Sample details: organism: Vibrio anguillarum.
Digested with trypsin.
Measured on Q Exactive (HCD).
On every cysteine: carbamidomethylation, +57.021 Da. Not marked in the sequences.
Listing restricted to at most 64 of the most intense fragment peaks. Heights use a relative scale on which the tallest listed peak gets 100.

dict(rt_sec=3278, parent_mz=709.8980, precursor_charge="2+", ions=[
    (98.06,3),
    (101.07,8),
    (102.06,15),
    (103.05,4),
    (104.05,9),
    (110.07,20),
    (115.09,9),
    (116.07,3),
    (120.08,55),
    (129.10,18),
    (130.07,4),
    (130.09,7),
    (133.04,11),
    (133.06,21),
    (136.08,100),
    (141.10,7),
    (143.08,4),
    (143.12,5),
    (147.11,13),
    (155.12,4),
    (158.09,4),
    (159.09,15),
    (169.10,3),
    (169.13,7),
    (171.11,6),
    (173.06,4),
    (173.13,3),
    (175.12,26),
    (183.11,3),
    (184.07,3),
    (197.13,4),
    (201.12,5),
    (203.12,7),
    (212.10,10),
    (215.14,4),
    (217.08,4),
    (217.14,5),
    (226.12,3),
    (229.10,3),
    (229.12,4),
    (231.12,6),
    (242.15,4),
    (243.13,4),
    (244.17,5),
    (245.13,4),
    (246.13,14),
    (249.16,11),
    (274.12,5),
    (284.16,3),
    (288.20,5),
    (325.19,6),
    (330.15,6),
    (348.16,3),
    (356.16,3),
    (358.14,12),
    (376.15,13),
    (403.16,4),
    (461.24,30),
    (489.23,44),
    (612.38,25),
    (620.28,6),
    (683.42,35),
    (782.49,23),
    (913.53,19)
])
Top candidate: QTYIMVAPNILR
How sure: 0.99
Formula: C64H107N17O17S | Theoretical neutral mass: 1417.7752 Da | Precursor mass error: +4.4 ppm | Bond coverage: 6 of 11 | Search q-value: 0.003 | Order taken from the database: Q1-I4, P8-I10
Peaks accounted for: a1 (101.07), M immonium (104.05), Y immonium (136.08), AP-CO internal (141.10), VA-CO internal (143.12), y1-NH3 (158.09), AP internal (169.10), VA internal (171.11), y1 (175.12), MV-CO internal (203.12), b2-H2O (212.10), IM-CO internal (217.14), MV internal (231.12), IM internal (245.13), y2 (288.20), PNI internal (325.19), b3-NH3 (376.15), b4-NH3 (489.23), y5 (612.38), b5-NH3 (620.28), y6 (683.42), y7 (782.49), y8 (913.53)